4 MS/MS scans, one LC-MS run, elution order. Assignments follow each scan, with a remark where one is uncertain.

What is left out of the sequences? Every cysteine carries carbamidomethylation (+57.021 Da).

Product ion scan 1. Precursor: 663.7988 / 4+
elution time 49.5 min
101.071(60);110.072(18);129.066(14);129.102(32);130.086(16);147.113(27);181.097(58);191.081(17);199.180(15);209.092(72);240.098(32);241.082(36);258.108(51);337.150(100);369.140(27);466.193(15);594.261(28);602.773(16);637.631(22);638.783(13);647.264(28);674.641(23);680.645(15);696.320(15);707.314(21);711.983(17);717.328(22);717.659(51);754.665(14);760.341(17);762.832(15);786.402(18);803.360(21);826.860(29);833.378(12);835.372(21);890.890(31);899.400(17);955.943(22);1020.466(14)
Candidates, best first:
1) EPQEQELQQQHWEQHEEYQK with an M+1 precursor, 90%
Mods: none
Theoretical neutral mass: 2650.1684 Da
Peaks accounted for:
101.071(60) [imm. Q];110.072(18) [imm. H];129.066(14) [?];129.102(32) [y1-H2O+];130.086(16) [y1-NH3+];147.113(27) [y1+];181.097(58) [?];191.081(17) [?];199.180(15) [?];209.092(72) [b2-H2O+];240.098(32) [internal QE-H2O];241.082(36) [?];258.108(51) [internal QE];337.150(100) [b3-H2O+];369.140(27) [?];466.193(15) [b4-H2O+];594.261(28) [?];602.773(16) [?];637.631(22) [y14+++];638.783(13) [y9++];647.264(28) [?];674.641(23) [?];680.645(15) [y15+++];696.320(15) [y5+];707.314(21) [y10++];711.983(17) [?];717.328(22) [?];717.659(51) [?];754.665(14) [?];760.341(17) [?];762.832(15) [y11-NH3++];786.402(18) [?];803.360(21) [?];826.860(29) [y12-NH3++];833.378(12) [y6+];835.372(21) [y12++];890.890(31) [y13-NH3++];899.400(17) [y13++];955.943(22) [y14++];1020.466(14) [y15++]

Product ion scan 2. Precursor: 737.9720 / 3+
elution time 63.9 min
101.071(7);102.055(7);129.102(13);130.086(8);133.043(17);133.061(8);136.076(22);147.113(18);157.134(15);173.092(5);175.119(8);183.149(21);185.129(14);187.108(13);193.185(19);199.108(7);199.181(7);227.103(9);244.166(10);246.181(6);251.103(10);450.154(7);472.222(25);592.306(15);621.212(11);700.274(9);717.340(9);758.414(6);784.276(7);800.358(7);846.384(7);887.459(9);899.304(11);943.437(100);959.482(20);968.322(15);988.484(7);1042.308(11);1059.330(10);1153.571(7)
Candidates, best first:
1) MM[Oxidation]NNNYDCPLPEEETNPK, 50%
2) M[Oxidation]MNNNYDCPLPEEETNPK, 50%
Peaks accounted for under the best match:
101.071(7) [?];102.055(7) [imm. E];129.102(13) [y1-H2O+];130.086(8) [y1-NH3+];133.043(17) [imm. C(cam)];133.061(8) [?];136.076(22) [imm. Y];147.113(18) [y1+];157.134(15) [?];173.092(5) [?];175.119(8) [?];183.149(21) [?];185.129(14) [?];187.108(13) [?];193.185(19) [?];199.108(7) [internal PE-CO];199.181(7) [?];227.103(9) [internal PE];244.166(10) [y2+];246.181(6) [?];251.103(10) [?];450.154(7) [?];472.222(25) [y8++];592.306(15) [?];621.212(11) [b5+];700.274(9) [internal PEEETN];717.340(9) [y6+];758.414(6) [?];784.276(7) [b6+];800.358(7) [?];846.384(7) [y7+];887.459(9) [?];899.304(11) [b7+];943.437(100) [y8+];959.482(20) [?];968.322(15) [?];988.484(7) [?];1042.308(11) [b8-NH3+];1059.330(10) [b8+];1153.571(7) [y10+]

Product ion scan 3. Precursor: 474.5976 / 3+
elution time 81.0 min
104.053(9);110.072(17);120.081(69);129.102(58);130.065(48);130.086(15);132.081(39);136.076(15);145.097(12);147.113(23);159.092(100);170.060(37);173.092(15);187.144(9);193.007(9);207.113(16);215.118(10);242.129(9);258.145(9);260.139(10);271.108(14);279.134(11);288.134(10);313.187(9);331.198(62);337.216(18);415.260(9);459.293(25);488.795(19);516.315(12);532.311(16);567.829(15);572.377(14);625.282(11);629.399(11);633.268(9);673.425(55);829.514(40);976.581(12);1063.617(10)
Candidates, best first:
1) WTASFGVTIKPSK, 99%
Mods: none
Theoretical neutral mass: 1420.7715 Da
Peaks accounted for:
104.053(9) [?];110.072(17) [?];120.081(69) [imm. F];129.102(58) [y1-H2O+];130.065(48) [?];130.086(15) [y1-NH3+];132.081(39) [?];136.076(15) [?];145.097(12) [internal TA-CO];147.113(23) [y1+];159.092(100) [imm. W];170.060(37) [?];173.092(15) [internal TA];187.144(9) [?];193.007(9) [?];207.113(16) [?];215.118(10) [?];242.129(9) [?];258.145(9) [internal GVT];260.139(10) [a2+];271.108(14) [?];279.134(11) [?];288.134(10) [b2+];313.187(9) [y3-H2O+];331.198(62) [y3+];337.216(18) [y6++];415.260(9) [y8++];459.293(25) [y4+];488.795(19) [y9++];516.315(12) [?];532.311(16) [y10++];567.829(15) [y11++];572.377(14) [y5+];625.282(11) [?];629.399(11) [?];633.268(9) [?];673.425(55) [y6+];829.514(40) [y8+];976.581(12) [y9+];1063.617(10) [y10+]

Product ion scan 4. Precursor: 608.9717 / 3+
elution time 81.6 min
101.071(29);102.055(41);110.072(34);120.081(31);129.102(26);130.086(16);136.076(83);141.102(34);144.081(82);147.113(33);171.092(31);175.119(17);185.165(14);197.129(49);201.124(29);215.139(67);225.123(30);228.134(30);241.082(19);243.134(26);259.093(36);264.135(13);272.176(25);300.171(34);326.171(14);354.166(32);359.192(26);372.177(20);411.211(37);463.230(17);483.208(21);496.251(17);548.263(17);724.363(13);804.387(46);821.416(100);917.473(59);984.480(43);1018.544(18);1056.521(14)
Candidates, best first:
1) ELQ[Deamidated]ELVQYPVEHPDK, 99%
Mods: deamidation on Q3
Theoretical neutral mass: 1823.8941 Da
Peaks accounted for:
101.071(29) [imm. Q];102.055(41) [a1+];110.072(34) [imm. H];120.081(31) [?];129.102(26) [y1-H2O+];130.086(16) [y1-NH3+];136.076(83) [imm. Y];141.102(34) [?];144.081(82) [?];147.113(33) [y1+];171.092(31) [?];175.119(17) [?];185.165(14) [?];197.129(49) [internal PV];201.124(29) [?];215.139(67) [a2+];225.123(30) [b2-H2O+];228.134(30) [internal VQ];241.082(19) [internal Q[Deamidated]E-H2O];243.134(26) [b2+];259.093(36) [internal Q[Deamidated]E];264.135(13) [?];272.176(25) [?];300.171(34) [?];326.171(14) [internal PVE];354.166(32) [b3-H2O+];359.192(26) [y3+];372.177(20) [b3+];411.211(37) [y7++];463.230(17) [internal PVEH];483.208(21) [b4-H2O+];496.251(17) [y4+];548.263(17) [y9-NH3++];724.363(13) [y6+];804.387(46) [y7-NH3+];821.416(100) [y7+];917.473(59) [?];984.480(43) [y8+];1018.544(18) [?];1056.521(14) [?]

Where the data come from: The material is from Homo sapiens. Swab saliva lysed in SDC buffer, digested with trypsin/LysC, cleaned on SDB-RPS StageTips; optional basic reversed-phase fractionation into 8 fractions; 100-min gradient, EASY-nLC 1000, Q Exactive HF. Sample details: material: saliva; clinical group: healthy; fraction: 8. The peptides result from digestion with trypsin. The spectra were recorded with HCD fragmentation.